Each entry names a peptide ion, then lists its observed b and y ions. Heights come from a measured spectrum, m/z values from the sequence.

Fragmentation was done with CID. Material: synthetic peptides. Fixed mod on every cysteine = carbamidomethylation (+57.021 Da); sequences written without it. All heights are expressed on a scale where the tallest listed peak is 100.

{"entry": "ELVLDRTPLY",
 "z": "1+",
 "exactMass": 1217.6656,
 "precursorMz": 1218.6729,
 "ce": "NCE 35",
 "peakList": {"342.2024": [1, "b3"],"392.2180": [3, "y3"],"455.2864": [1, "b4"],"493.2657": [3, "y4"],"570.3134": [1, "b5"],"649.3668": [100, "y5"],"726.4145": [36, "b6"],"764.3937": [5, "y6"],"827.4622": [20, "b7"],"877.4778": [4, "y7"],"924.5149": [3, "b8"],"976.5462": [5, "y8"],"1037.5990": [35, "b9"],"1089.6302": [66, "y9"]}}

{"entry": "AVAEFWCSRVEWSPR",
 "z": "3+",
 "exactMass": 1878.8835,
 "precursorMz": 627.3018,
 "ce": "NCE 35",
 "peakList": {"180.1055": [1, "y3^2"],"242.1499": [2, "b3"],"272.1717": [1, "y2"],"273.1452": [1, "y4^2"],"337.6665": [1, "y5^2"],"359.2037": [4, "y3"],"371.1925": [3, "b4"],"387.2007": [1, "y6^2"],"465.2512": [2, "y7^2"],"508.7672": [3, "y8^2"],"518.2609": [7, "b5"],"545.2831": [13, "y4"],"554.2557": [17, "b9^2"],"588.7826": [12, "y9^2"],"603.7899": [12, "b10^2"],"668.3112": [10, "b11^2"],"674.3256": [7, "y5"],"681.8222": [24, "y10^2"],"704.3402": [2, "b6"],"755.3564": [30, "y11^2"],"761.3508": [4, "b12^2"],"773.3940": [9, "y6"],"804.8668": [2, "b13^2"],"819.8777": [14, "y12^2"],"853.3932": [2, "b14^2"],"855.3963": [100, "y13^2"],"864.3709": [2, "b7"],"929.4952": [1, "y7"],"951.4029": [2, "b8"],"1016.5272": [1, "y8"],"1107.5040": [3, "b9"],"1176.5579": [1, "y9"],"1206.5724": [1, "b10"]}}

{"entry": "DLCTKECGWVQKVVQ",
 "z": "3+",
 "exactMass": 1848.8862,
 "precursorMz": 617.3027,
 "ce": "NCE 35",
 "peakList": {"229.1183": [15, "b2"],"237.1577": [1, "y4^2"],"246.1448": [11, "y2"],"301.1870": [3, "y5^2"],"309.6494": [1, "b5^2"],"345.2133": [1, "y3"],"350.7213": [5, "y6^2"],"374.1707": [2, "b6^2"],"389.1489": [7, "b3"],"443.7609": [5, "y7^2"],"454.1860": [6, "b7^2"],"472.2716": [5, "y8^2"],"473.3082": [13, "y4"],"482.6968": [4, "b8^2"],"490.1966": [4, "b4"],"552.2869": [12, "y9^2"],"575.7365": [30, "b9^2"],"601.3668": [58, "y5"],"618.2916": [1, "b5"],"625.2706": [5, "b10^2"],"680.8557": [8, "y11^2"],"689.2999": [11, "b11^2"],"700.4352": [42, "y6"],"731.3796": [47, "y12^2"],"747.3342": [16, "b6"],"753.3474": [11, "b12^2"],"802.8816": [100, "b13^2"],"886.5145": [3, "y7"],"907.3648": [4, "b7"],"943.5359": [3, "y8"],"964.3863": [6, "b8"],"1103.5667": [1, "y9"],"1150.4656": [7, "b9"],"1232.6093": [1, "y10"],"1249.5341": [2, "b10"],"1377.5925": [1, "b11"]}}

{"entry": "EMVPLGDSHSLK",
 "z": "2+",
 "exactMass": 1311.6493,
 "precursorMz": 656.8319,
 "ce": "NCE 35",
 "peakList": {"260.1969": [1, "y2"],"261.0904": [12, "b2"],"347.2289": [1, "y3"],"360.1588": [9, "b3"],"372.1878": [1, "y7^2"],"457.2115": [1, "b4"],"477.2562": [57, "y9^2"],"483.7211": [1, "b9^2"],"484.2878": [1, "y4"],"526.7904": [21, "y10^2"],"527.2371": [21, "b10^2"],"570.2956": [1, "b5"],"571.3198": [4, "y5"],"583.7792": [1, "b11^2"],"592.3106": [2, "y11^2"],"627.3171": [1, "b6"],"686.3468": [2, "y6"],"742.3440": [1, "b7"],"743.3682": [12, "y7"],"829.3760": [1, "b8"],"856.4523": [3, "y8"],"953.5051": [100, "y9"],"966.4349": [1, "b9"],"1052.5735": [3, "y10"],"1053.4669": [1, "b10"],"1166.5510": [1, "b11"]}}

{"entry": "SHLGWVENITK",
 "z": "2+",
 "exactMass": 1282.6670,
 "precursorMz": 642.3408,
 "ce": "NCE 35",
 "peakList": {"225.0982": [41, "b2"],"248.1605": [5, "y2"],"291.1452": [1, "b5^2"],"338.1823": [35, "b3"],"352.2029": [1, "y6^2"],"361.2445": [2, "y3"],"395.2037": [8, "b4"],"405.2007": [1, "b7^2"],"445.2425": [1, "y7^2"],"462.2221": [1, "b8^2"],"473.7533": [1, "y8^2"],"475.2875": [11, "y4"],"518.7642": [2, "b9^2"],"530.2953": [1, "y9^2"],"569.2880": [4, "b10^2"],"581.2831": [15, "b5"],"598.8248": [17, "y10^2"],"604.3301": [15, "y5"],"680.3515": [9, "b6"],"703.3985": [26, "y6"],"809.3940": [10, "b7"],"889.4778": [19, "y7"],"923.4370": [4, "b8"],"946.4993": [100, "y8"],"1036.5210": [13, "b9"],"1059.5834": [85, "y9"],"1137.5687": [11, "b10"]}}

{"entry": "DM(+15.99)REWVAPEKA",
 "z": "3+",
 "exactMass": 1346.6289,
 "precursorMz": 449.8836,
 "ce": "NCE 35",
 "peakList": {"174.0999": [1, "y3^2"],"210.0890": [1, "b3^2"],"218.1499": [21, "y2"],"222.6263": [22, "y4^2"],"258.1448": [32, "y5^2"],"263.0696": [1, "b2"],"274.6103": [1, "b4^2"],"307.6790": [7, "y6^2"],"347.1925": [5, "y3"],"367.6500": [40, "b5^2"],"400.7187": [4, "y7^2"],"419.1707": [4, "b3"],"444.2453": [2, "y4"],"452.7027": [6, "b7^2"],"465.2400": [1, "y8^2"],"501.2291": [2, "b8^2"],"515.2824": [100, "y5"],"543.2905": [8, "y9^2"],"548.2133": [6, "b4"],"565.7504": [2, "b9^2"],"614.3508": [18, "y6"],"616.8082": [2, "y10^2"],"629.7979": [6, "b10^2"],"734.2927": [19, "b5"],"800.4301": [2, "y7"],"833.3610": [16, "b6"],"904.3982": [5, "b7"],"929.4727": [1, "y8"],"1130.4935": [1, "b9"]}}

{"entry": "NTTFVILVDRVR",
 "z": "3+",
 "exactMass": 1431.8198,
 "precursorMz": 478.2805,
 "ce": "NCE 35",
 "peakList": {"175.1190": [4, "y1"],"216.0979": [25, "b2"],"273.1613": [1, "y4^2"],"274.1874": [1, "y2"],"317.1456": [1, "b3"],"322.6956": [2, "y5^2"],"379.2376": [6, "y6^2"],"430.2885": [3, "y3"],"435.7796": [16, "y7^2"],"464.2140": [1, "b4"],"485.3138": [21, "y8^2"],"545.3154": [1, "y4"],"558.8480": [53, "y9^2"],"563.2824": [1, "b5"],"580.3271": [1, "b10^2"],"609.3719": [100, "y10^2"],"644.3839": [1, "y5"],"659.8957": [16, "y11^2"],"676.3665": [1, "b6"],"757.4679": [1, "y6"],"789.4505": [1, "b7"],"870.5519": [1, "y7"],"888.5189": [1, "b8"],"969.6204": [1, "y8"],"1003.5459": [1, "b9"]}}